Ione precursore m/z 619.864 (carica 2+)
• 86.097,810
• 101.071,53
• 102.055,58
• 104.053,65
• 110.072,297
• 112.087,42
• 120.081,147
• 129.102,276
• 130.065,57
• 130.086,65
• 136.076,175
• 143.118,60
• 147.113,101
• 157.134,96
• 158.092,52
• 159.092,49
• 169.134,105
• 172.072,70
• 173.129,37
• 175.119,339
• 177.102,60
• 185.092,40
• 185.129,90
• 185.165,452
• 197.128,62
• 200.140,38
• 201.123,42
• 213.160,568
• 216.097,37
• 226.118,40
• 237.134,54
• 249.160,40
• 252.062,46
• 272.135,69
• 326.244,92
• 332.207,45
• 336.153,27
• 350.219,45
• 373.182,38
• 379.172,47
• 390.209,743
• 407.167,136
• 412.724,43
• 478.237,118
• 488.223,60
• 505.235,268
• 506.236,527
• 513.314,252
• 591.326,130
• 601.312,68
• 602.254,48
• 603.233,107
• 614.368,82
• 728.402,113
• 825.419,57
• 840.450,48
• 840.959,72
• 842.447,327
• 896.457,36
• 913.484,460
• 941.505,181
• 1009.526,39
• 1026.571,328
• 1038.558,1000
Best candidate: VIIANNTPQLR (99%)
Mods: none | Explained intensity: 41% | Bond coverage: 7 of 10 | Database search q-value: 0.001 | Source protein: Large ribosomal subunit protein eL30 (NEMVEDRAFT_v1g180772, A7RQD8) | Species: Nematostella vectensis | Observed mass: 1237.713 Da
Peak identities: 86.097 Imm-L/I, 101.071 Imm-Q, 112.087 Imm-R-NH3, 158.092 y1-NH3, 175.119 y1, 185.165 a2, 213.160 b2, 326.244 b3, 412.724 y7-H2O^2+, 513.314 y4, 614.368 y5, 728.402 y6, 825.419 y7-NH3, 842.447 y7, 896.457 y8-NH3, 913.484 y8, 1026.571 y9

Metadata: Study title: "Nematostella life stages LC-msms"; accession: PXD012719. Species: Nematostella vectensis. Digestion of the proteins employed trypsin. The mass spectrometer was Q Exactive. Multiply charged fragments may be listed at their singly charged m/z, since the data were charge-deconvoluted.